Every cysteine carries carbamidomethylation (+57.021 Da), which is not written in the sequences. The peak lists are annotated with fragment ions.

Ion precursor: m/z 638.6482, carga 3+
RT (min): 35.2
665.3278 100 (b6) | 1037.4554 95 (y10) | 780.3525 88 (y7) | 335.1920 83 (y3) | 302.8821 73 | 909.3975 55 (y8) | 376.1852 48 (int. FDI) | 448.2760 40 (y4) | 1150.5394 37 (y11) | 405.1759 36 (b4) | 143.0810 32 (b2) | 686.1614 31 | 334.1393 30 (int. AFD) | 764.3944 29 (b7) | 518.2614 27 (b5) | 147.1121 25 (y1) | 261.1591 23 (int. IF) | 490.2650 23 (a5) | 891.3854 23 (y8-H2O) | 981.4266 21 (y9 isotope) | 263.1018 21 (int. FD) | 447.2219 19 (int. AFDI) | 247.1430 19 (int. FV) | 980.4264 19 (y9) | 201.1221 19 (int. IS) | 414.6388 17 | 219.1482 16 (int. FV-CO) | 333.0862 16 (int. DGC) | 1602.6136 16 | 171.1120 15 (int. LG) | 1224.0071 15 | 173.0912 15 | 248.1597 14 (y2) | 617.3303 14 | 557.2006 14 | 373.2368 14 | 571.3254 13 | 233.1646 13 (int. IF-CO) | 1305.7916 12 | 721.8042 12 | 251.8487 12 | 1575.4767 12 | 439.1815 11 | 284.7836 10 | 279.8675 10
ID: AAFDIFVLGAEDGCISTK
Estimated confidence: 99%
Mods: only the fixed ones
Elemental formula: C85H132N20O28S
Monoisotopic mass: 1912.9241 Da
Mass error: -0.7 ppm
Bond coverage: 13 of 17
Order not shown by the fragments: F3-D4, D12-C14

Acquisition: Biological source: Mus musculus. Conditions of this sample: treatment: anti-MCCA antibody pull-down. The proteins were cleaved with trypsin. MS/MS on Q Exactive, fragmentation by HCD.